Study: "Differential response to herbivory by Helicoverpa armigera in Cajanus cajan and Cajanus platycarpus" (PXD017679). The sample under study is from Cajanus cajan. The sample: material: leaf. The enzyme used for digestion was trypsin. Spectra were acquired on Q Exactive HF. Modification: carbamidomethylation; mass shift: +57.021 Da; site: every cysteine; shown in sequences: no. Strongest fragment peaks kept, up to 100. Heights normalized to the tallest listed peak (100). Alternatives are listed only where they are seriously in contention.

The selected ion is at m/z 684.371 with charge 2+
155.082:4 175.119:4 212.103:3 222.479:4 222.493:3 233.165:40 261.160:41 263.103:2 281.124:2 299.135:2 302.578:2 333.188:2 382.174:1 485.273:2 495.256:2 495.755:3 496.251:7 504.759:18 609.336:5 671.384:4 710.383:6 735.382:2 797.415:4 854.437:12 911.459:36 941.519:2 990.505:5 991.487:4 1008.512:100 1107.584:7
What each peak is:
y1 175.119
y3 333.188
y4 496.251
y5 609.336
y6 710.383
y7 797.415
y8 854.437
y9 911.459
y10 1008.512
y10 2+ 504.759
y11 1107.584
b2 261.160
y10-H2O 990.505
y10-NH3 991.487
y10-H2O 2+ 495.755
a2 233.165
int. PG 155.082
int. PGG 212.103
int. PGGS 299.135
Peptide call: IFVPGGSTLYSAR [99%]
Mods: none; Chemical formula: C63H98N16O18; Cleavages seen: 10 of 12; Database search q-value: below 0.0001; Protein: PsbP C-terminal domain-containing protein (KK1_007073, A0A151U524); Residues: 165-177; Organism: Cajanus cajan; Measured neutral mass: 1366.727 Da; Order taken from the database: I1-F2, S11-A12